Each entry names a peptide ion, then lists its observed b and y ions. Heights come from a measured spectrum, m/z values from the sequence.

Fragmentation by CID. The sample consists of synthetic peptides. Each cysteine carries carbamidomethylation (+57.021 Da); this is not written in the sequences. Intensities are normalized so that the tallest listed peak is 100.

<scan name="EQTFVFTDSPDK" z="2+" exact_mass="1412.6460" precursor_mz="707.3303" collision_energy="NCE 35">
<mz>258.1085 262.1397 359.1561 359.1925 405.1874 446.2245 454.7216 506.2245 528.2559 561.2515 578.7797 605.2930 662.2991 752.3614 809.3676 853.4091 908.4360 968.4360 1055.4680 1055.5044 1152.5208 1156.5521 1267.5477 1284.6107</mz>
<intensity>2 1 7 7 1 11 1 1 1 10 4 4 33 2 100 1 39 3 13 13 1 14 1 1</intensity>
<annotation>"b2" "y2" "b3" "y3" "y7++" "y4" "y8++" "b4" "y9++" "y5" "y10++" "b5" "y6" "b6" "y7" "b7" "y8" "b8" "b9" "y9" "b10" "y10" "b11" "y11"</annotation>
</scan>

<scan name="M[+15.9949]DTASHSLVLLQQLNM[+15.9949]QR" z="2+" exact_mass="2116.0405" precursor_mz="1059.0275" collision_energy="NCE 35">
<mz>303.1775 364.1173 435.1544 450.2129 479.7186 522.1865 536.2606 564.2559 580.3162 629.8505 659.2454 677.3399 686.3925 746.2774 777.4033 798.4379 805.3985 834.4247 859.3615 877.4725 907.9424 927.9963 933.4571 958.4299 985.5098 1046.5411 1071.5139 1159.6252 1184.5980 1258.6936 1312.6566 1371.7777 1440.7151 1458.8097 1553.7992 1595.8687 1667.8422 1682.9006 1753.9377 1814.8776 1942.9362 1970.0123</mz>
<intensity>2 1 7 4 2 5 8 17 1 8 13 29 5 24 20 23 43 7 31 51 10 57 74 100 45 72 34 100 53 44 30 38 19 58 13 10 8 6 4 4 6 3</intensity>
<annotation>"y2" "b3" "b4" "y3" "b9++" "b5" "b10++" "y4" "y9++" "y10++" "b6" "y5" "y11++" "b7" "b14++" "y13++" "y6" "b15++" "b8" "y15++" "b16++" "y16++" "y7" "b9" "y17++" "y8" "b10" "y9" "b11" "y10" "b12" "y11" "b13" "y12" "b14" "y13" "b15" "y14" "y15" "b16" "b17" "y17"</annotation>
</scan>

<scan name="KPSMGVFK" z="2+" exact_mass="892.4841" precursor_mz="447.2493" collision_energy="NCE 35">
<mz>147.1128 226.1550 251.1281 294.1812 313.1870 334.6754 374.1965 383.2018 393.2496 444.2275 450.2711 501.2490 581.3116 600.3174 668.3436 747.3858 765.3964</mz>
<intensity>6 6 1 8 1 1 2 17 3 1 1 2 4 11 17 19 100</intensity>
<annotation>"y1" "b2" "b5++" "y2" "b3" "y6++" "b7++" "y7++" "y3" "b4" "y4" "b5" "y5" "b6" "y6" "b7" "y7"</annotation>
</scan>

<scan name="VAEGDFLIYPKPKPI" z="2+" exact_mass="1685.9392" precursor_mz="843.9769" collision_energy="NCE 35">
<mz>300.1554 357.1768 357.2496 454.3024 472.2038 478.3024 582.3973 608.3787 617.3293 619.2722 665.8557 665.8921 679.4501 694.4028 729.9032 732.3563 758.9241 778.4296 794.4427 842.5134 845.4404 955.5975 1008.5037 1068.6815 1105.5564 1215.7500 1233.6514 1330.7042 1330.7770 1387.7983 1458.7991 1516.8409 1587.8781</mz>
<intensity>1 5 5 34 7 1 29 5 2 6 1 1 100 16 5 29 24 4 7 1 3 67 33 31 2 22 4 5 5 5 31 3 1</intensity>
<annotation>"b3" "b4" "y3" "y4" "b5" "y8++" "y5" "y10++" "b11++" "b6" "b12++" "y11++" "y6" "y12++" "b13++" "b7" "y13++" "b14++" "y14++" "y7" "b8" "y8" "b9" "y9" "b10" "y10" "b11" "b12" "y11" "y12" "b13" "y13" "y14"</annotation>
</scan>

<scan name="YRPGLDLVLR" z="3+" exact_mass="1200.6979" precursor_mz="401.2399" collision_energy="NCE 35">
<mz>144.6051 175.1190 194.1394 237.6266 250.6814 288.2030 294.1686 308.1949 320.1717 351.6821 364.7369 387.2714 393.2476 408.2242 417.2245 441.7740 457.7584 474.2459 500.3555 514.3004 519.8246 587.3300 615.3824 702.3569 785.4880 815.4410 914.5094</mz>
<intensity>1 7 4 1 20 97 20 19 15 46 1 100 5 42 1 24 46 3 29 7 1 23 18 24 1 9 1</intensity>
<annotation>"y2++" "y1" "y3++" "b4++" "y4++" "y2" "b5++" "y5++" "b2" "b6++" "y6++" "y3" "y7++" "b7++" "b3" "y8++" "b8++" "b4" "y4" "b9++" "y9++" "b5" "y5" "b6" "y7" "b7" "b8"</annotation>
</scan>

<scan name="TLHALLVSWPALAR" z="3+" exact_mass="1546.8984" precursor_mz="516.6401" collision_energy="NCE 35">
<mz>175.1190 180.1237 212.1212 215.1390 246.1561 264.1686 325.2052 352.1979 357.2083 359.2401 374.7394 400.7243 418.2554 423.2350 430.2773 450.2585 506.8005 527.3300 536.3191 563.3426 595.3400 598.8611 649.4032 667.3906 687.4006 713.4093 723.9326 748.4716 800.4413 835.5036 899.5098 1021.5829</mz>
<intensity>9 1 2 4 4 48 2 3 17 10 7 15 8 5 17 14 12 100 2 4 7 2 8 10 9 6 3 17 8 9 1 9</intensity>
<annotation>"y1" "y3++" "b4++" "b2" "y2" "y5++" "b6++" "b3" "y6++" "y3" "b7++" "y7++" "b8++" "b4" "y4" "y8++" "y9++" "y5" "b5" "y10++" "b11++" "y11++" "b6" "y12++" "b13++" "y6" "y13++" "b7" "y7" "b8" "y8" "b9"</annotation>
</scan>

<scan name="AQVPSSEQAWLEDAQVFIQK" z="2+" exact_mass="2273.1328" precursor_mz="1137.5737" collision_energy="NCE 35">
<mz>388.2554 396.2242 483.2562 535.3239 570.2882 634.3923 699.3308 724.3826 762.4509 788.4119 827.3893 833.4880 896.4492 898.4265 939.9653 948.5149 988.4916 1038.0259 1077.5575 1084.5059 1102.0552 1190.6416 1197.5898 1326.6324 1376.7208 1441.6594 1447.7579 1512.6965 1575.8165 1640.7551 1704.8591 1739.8235 1791.8912 1878.9232 1886.8920 1975.9760</mz>
<intensity>2 1 1 10 1 5 2 1 3 1 3 7 1 6 1 10 100 25 15 9 1 18 6 4 15 5 7 2 5 2 1 5 1 1 2 5</intensity>
<annotation>"y3" "b4" "b5" "y4" "b6" "y5" "b7" "y12++" "y6" "y13++" "b8" "y7" "y15++" "b9" "y16++" "y8" "y17++" "y18++" "y9" "b10" "y19++" "y10" "b11" "b12" "y11" "b13" "y12" "b14" "y13" "b15" "y14" "b16" "y15" "y16" "b17" "y17"</annotation>
</scan>